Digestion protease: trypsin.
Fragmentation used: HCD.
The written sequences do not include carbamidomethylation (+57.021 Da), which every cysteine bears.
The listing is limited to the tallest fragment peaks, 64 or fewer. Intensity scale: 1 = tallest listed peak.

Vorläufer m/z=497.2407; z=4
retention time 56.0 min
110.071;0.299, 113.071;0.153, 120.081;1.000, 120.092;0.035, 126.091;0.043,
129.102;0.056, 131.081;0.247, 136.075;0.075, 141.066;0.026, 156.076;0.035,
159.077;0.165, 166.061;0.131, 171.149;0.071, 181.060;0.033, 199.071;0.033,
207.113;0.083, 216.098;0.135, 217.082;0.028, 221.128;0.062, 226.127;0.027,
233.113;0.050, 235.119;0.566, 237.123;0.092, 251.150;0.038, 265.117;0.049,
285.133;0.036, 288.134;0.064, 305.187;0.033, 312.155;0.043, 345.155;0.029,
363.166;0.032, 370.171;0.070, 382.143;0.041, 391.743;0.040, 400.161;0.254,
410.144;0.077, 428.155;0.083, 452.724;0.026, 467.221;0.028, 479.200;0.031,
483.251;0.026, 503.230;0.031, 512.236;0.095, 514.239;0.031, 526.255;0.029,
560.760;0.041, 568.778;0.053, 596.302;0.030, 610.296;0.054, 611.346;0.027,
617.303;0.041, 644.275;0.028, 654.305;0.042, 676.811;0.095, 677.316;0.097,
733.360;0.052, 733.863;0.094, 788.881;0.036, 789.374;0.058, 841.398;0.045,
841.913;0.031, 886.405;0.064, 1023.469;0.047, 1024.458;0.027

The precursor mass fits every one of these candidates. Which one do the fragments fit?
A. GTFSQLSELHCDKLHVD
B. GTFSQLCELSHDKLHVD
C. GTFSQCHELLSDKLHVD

Candidate A.

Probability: 0.99
Identified fragments: {"H immonium": 110.07, "F immonium": 120.08, "a2": 131.08, "b2-H2O": 141.07, "b2": 159.08, "int(SE-H2O)": 199.07, "int(SQ)": 216.10, "int(SE)": 217.08, "y2": 233.11, "int(LH)": 251.15, "b3-H2O": 288.13, "int(FSQ-H2O)": 345.16, "int(FSQ)": 363.17, "y3": 370.17, "int(SELH)": 467.22, "y4": 483.25, "b5-H2O": 503.23, "y8^2": 512.24, "y9^2": 568.78, "y5": 611.35, "b6-NH3": 617.30, "y11^2": 676.81, "y11^2+i": 677.32, "y12^2": 733.36, "y13-NH3^2": 788.88, "y7": 886.41, "y8": 1023.47}